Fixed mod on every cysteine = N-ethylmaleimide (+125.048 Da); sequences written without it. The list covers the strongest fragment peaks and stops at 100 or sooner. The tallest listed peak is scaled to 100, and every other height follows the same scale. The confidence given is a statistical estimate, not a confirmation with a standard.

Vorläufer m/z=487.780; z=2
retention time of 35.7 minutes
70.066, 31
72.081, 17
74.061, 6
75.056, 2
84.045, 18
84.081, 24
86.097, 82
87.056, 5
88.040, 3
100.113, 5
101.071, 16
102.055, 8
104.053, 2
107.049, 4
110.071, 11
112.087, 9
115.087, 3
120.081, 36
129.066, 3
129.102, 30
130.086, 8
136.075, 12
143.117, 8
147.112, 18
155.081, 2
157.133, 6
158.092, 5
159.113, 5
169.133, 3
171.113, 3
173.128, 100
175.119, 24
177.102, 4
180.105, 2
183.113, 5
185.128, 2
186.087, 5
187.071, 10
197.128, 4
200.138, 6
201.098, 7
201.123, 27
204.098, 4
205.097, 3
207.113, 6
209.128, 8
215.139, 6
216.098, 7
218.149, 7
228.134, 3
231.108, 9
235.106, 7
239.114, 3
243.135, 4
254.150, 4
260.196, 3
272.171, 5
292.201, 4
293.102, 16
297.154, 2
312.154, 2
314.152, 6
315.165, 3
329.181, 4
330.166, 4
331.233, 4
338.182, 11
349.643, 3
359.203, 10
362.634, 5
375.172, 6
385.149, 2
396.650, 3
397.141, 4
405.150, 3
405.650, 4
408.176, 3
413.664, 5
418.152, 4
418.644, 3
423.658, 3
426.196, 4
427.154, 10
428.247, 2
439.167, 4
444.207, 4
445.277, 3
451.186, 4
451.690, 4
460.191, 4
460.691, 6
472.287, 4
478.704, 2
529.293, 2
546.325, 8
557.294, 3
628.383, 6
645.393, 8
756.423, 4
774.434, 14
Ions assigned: 72.081 = V immonium, 74.061 = T immonium, 84.045 = E-H2O immonium, 84.081 = K-NH3 immonium, 86.097 = L/I immonium, 87.056 = N immonium, 102.055 = E immonium, 129.102 = y1-H2O, 130.086 = y1-NH3, 147.112 = y1, 173.128 = a2, 183.113 = b2-H2O, 200.138 = y2-H2O, 201.123 = b2, 218.149 = y2, 297.154 = internal VTN-H2O, 312.154 = b3-H2O, 315.165 = internal VTN, 329.181 = internal TNI, 330.166 = b3, 331.233 = y3, 428.247 = y4-NH3, 444.207 = internal EVTN, 445.277 = y4, 529.293 = y5-NH3, 546.325 = y5, 645.393 = y6, 756.423 = y7-H2O, 774.434 = y7
Peptide call: SLEVTNIAK (prob. 99%)
Mods: none
Molecular formula: C42H75N11O15
Calculated monoisotopic mass: 973.5444 Da
Share of listed intensity explained: 49%
Bonds covered: 7 of 8
From protein: Titin (Ttn, A0A8I5ZUN3)
Protein positions: 24149-24157
Protein's organism: Rattus norvegicus
Precursor neutral mass: 973.545 Da
Order taken from the database: S1-L2

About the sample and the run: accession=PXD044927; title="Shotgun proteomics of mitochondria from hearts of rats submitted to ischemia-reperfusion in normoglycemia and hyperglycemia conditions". Derived from Rattus norvegicus. For digestion, trypsin was used. Acquisition instrument: Q Exactive HF.